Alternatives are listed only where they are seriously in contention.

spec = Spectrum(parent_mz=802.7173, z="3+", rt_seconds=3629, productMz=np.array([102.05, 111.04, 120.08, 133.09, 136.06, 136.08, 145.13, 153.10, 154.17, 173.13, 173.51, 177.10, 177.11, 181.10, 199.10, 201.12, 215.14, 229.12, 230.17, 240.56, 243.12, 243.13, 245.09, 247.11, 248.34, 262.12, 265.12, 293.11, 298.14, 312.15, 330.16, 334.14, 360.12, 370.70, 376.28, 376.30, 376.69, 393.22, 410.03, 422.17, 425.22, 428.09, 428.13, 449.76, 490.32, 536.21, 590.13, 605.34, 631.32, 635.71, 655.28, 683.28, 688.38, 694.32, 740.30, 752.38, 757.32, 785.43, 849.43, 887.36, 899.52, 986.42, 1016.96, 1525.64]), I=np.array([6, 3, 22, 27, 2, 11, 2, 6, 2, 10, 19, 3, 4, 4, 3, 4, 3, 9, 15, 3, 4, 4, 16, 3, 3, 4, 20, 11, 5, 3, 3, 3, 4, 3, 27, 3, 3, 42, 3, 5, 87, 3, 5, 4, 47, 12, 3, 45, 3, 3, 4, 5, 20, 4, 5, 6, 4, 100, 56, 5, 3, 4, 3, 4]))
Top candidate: EYFGGFGEVESIELPM[+15.9949]DNK[+229.1629] (90%)
Mods: oxidation on M16 and a TMT 6/10/11-plex tag on K19; Chemical formula: C105[13C]4H161N22[15N]O36S; Matched intensity: 81%; From protein: Heterogeneous nuclear ribonucleoprotein D0 (HNRNPD, Q14103); Organism: Homo sapiens; Order not fixed by the main ion series: E1-Y2, F3-E8, E10-L14
Fragment matches: 102.05 -> a1 | 120.08 -> imm(F) | 136.08 -> imm(Y) | 173.13 -> SI-CO internal | 201.12 -> SI internal | 215.14 -> IE-CO internal | 229.12 -> EV internal | 230.17 -> tag ion | 243.13 -> IE internal | 245.09 -> PM[+15.9949] internal | 262.12 -> FGG internal | 265.12 -> a2 | 293.11 -> b2 | 312.15 -> ESI-H2O internal | 330.16 -> ESI internal | 334.14 -> FGE internal | 360.12 -> PM[+15.9949]D internal | 376.28 -> y1 | 376.69 -> y4++ | 393.22 -> y5-CH4SO++ | 422.17 -> b3-H2O | 425.22 -> y5++ | 490.32 -> y2 | 536.21 -> b5-H2O | 605.34 -> y3 | 683.28 -> b6-H2O | 688.38 -> y4-CH4SO | 740.30 -> b7-H2O | 752.38 -> y4 | 785.43 -> y5-CH4SO | 849.43 -> y5 | 887.36 -> b8 | 986.42 -> b9

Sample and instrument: The origin of the sample is Homo sapiens. Recorded for this sample: material: pituitary tumour tissue; clinical group: non-functioning pituitary tumour; extract: TiO2 phosphopeptide enrichment; tmt channels: non-invasive/non-recurrent (126), invasive (127, 129), recurrent (130); fraction: bRPLC fraction 10. Enzyme used for proteolysis: trypsin. Spectra were recorded on LTQ Orbitrap using HCD fragmentation.